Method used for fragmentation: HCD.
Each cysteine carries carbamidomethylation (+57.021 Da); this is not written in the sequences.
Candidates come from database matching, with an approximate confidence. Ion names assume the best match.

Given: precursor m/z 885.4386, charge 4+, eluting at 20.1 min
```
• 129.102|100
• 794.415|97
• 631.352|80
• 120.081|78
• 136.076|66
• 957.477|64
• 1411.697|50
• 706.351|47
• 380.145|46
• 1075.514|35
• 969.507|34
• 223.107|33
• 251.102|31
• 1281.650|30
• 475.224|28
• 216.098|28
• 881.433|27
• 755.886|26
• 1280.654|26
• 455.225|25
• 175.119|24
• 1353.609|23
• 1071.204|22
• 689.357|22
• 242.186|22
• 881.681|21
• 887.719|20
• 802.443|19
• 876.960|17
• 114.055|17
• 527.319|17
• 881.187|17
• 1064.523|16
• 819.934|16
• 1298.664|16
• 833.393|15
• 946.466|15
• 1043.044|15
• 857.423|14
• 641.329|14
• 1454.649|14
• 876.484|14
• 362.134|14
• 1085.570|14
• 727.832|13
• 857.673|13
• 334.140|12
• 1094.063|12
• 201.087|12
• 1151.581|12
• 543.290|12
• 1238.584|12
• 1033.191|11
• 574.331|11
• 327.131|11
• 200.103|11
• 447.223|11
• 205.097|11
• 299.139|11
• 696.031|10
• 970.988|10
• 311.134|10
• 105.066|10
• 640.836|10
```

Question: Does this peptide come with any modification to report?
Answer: Yes, the peptide bears acetylation on the N-terminus.

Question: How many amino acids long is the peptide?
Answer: Number of residues: 30.

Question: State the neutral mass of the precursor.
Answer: From (m/z − 1.00728) × 4 we get 3537.725 Da.

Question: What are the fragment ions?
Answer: 175.12 -> y1 +R | 574.33 -> y5 | 631.35 -> y6 +G | 794.42 -> y7 +Y | 957.48 -> y8 +Y | 1085.57 -> y9 +K | 543.29 -> y9(2+) | 1411.70 -> y12 +PND | 706.35 -> y12(2+) | 755.89 -> y13(2+) +V | 819.93 -> y14(2+) +K | 876.48 -> y15(2+) +L | 969.51 -> y17(2+) +GE | 1043.04 -> y18(2+) +F | 114.06 -> b1 +[+42.0106]-A | 201.09 -> b2 +S | 833.39 -> b7 | 946.47 -> b8 +I | 1075.51 -> b9 +E | 1238.58 -> b10 +Y | 1353.61 -> b11 +D | 1454.65 -> b12 +T | 727.83 -> b12(2+) | 1064.52 -> b18(2+) | 311.13 -> b3-H2O | 881.19 -> p-NH3(4+) | 200.10 -> internal AQ | 205.10 -> internal FG | 216.10 -> internal SQ | 242.19 -> internal LK | 327.13 -> internal PND | 334.14 -> internal FGE | 362.13 -> internal YDT-H2O | 380.15 -> internal YDT | 447.22 -> internal FGEL | 455.23 -> internal PNDK | 120.08 -> immonium F | 136.08 -> immonium Y | 881.43 -> p-NH3(4+) iso1 | 881.68 -> p-NH3(4+) iso2

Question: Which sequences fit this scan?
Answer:
1. [+42.0106]-ASQNSFRIEYDTFGELKVPNDKYYGAQTVR, 0.99

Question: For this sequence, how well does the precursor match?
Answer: The m/z calculates to 885.4364, so the error is +2.5 ppm.

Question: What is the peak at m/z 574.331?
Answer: The ion at m/z 574.331 is y5, corresponding to the last 5 residues (AQTVR), charge 1+.

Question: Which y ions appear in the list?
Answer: y1, y5, y6, y7, y8, y9, y12, y13, y14, y15, y17 and y18.

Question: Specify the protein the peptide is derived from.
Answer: Fumarate hydratase, mitochondrial (FH, P07954), residues 45 to 74.